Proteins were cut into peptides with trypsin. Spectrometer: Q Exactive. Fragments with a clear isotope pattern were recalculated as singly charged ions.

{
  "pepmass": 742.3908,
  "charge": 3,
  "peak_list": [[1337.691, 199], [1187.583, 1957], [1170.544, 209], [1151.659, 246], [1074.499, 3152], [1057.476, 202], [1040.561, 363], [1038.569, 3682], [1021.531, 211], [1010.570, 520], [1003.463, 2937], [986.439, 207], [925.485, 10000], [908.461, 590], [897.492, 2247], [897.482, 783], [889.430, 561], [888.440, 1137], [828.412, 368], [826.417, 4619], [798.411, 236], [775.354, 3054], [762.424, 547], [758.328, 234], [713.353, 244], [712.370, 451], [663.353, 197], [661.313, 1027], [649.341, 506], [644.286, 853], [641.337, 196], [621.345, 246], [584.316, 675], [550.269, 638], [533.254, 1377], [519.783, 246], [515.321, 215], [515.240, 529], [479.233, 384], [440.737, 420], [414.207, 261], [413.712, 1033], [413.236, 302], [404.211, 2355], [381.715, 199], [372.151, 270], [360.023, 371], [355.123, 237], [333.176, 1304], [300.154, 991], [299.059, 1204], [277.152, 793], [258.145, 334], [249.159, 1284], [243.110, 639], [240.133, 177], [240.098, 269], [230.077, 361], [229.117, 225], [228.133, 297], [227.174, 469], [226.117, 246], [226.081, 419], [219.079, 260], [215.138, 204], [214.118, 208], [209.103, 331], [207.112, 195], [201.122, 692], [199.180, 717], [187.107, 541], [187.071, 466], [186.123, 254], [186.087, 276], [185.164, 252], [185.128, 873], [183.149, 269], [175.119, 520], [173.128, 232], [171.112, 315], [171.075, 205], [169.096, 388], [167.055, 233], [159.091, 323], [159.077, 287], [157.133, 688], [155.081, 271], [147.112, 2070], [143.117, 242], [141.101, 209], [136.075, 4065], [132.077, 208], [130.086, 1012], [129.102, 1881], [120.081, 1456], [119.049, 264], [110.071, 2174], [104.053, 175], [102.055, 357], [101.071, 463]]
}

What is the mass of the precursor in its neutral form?
Using (m/z − 1.00728) × 3, the mass is 2224.151 Da.

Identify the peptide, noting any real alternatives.
YLVAHGANVIIADLNQEAGEK, probability 99%

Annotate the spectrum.
147.112 y1 | 333.176 y3 | 404.211 y4 | 533.254 y5 | 661.313 y6 | 775.354 y7 | 888.440 y8 | 1003.463 y9 | 1074.499 y10 | 1187.583 y11 | 277.152 b2 | 584.316 b5 | 641.337 b6 | 712.370 b7 | 826.417 b8 | 413.712 b8 2+ | 925.485 b9 | 1038.569 b10 | 519.783 b10 2+ | 1151.659 b11 | 129.102 y1-H2O | 130.086 y1-NH3 | 258.145 y2-H2O | 515.240 y5-H2O | 644.286 y6-NH3 | 758.328 y7-NH3 | 986.439 y9-NH3 | 1057.476 y10-NH3 | 908.461 b9-NH3 | 249.159 a2 | 897.492 a9 | 1010.570 a10 | 143.117 internal-VA-CO | 157.133 internal-IA-CO | 159.077 internal-AD-CO | 171.112 internal-VA | 185.128 internal-IA | 186.087 internal-AN | 186.123 internal-NV-CO | 187.071 internal-AD | 199.180 internal-II-CO | 201.122 internal-DL-CO | 209.103 internal-AH | 214.118 internal-NV | 227.174 internal-II | 228.133 internal-LN | 229.117 internal-DL | 243.110 internal-NQ | 300.154 internal-IAD | 372.151 internal-NQE | 413.236 internal-IIAD | 101.071 Q immonium | 102.055 E immonium | 110.071 H immonium | 136.075 Y immonium